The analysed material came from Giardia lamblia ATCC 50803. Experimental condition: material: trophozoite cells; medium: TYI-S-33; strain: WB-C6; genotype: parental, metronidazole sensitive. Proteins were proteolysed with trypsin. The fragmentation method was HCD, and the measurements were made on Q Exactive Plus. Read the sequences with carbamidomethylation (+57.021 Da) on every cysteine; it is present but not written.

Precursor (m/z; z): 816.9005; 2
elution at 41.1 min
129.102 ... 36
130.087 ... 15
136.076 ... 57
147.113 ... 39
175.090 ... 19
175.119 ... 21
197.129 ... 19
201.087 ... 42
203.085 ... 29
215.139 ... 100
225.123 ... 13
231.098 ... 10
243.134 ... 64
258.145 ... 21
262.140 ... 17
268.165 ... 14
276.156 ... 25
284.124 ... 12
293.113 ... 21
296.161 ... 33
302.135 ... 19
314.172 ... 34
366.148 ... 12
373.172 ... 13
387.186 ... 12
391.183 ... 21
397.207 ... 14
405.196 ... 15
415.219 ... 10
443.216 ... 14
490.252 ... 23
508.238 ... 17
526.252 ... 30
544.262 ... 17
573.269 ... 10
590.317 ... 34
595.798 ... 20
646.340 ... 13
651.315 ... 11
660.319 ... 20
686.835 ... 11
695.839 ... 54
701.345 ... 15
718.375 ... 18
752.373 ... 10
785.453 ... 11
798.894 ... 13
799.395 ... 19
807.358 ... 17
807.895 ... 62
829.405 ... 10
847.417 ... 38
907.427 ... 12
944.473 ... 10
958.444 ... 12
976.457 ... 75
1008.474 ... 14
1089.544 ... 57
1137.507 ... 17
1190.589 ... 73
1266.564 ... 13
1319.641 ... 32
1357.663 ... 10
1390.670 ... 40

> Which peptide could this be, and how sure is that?
ELAETLEEQGKEEK - very strong

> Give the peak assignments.
147.11	y1
276.16	y2
405.20	y3
590.32	y5
718.38	y6
847.42	y7
976.46	y8
1089.54	y9
1190.59	y10
595.80	y10²⁺
1319.64	y11
660.32	y11²⁺
1390.67	y12
695.84	y12²⁺
752.37	y13²⁺
243.13	b2
314.17	b3
443.22	b4
544.26	b5
1357.66	b12
129.10	y1-H2O
130.09	y1-NH3
258.15	y2-H2O
387.19	y3-H2O
701.35	y6-NH3
829.41	y7-H2O
958.44	y8-H2O
651.32	y11-H2O²⁺
686.84	y12-H2O²⁺
225.12	b2-H2O
296.16	b3-H2O
526.25	b5-H2O
215.14	a2
415.22	a4
807.90	precursor-H2O²⁺
201.09	int(AE)
231.10	int(ET)
284.12	int(AET-H2O)
302.14	int(AET)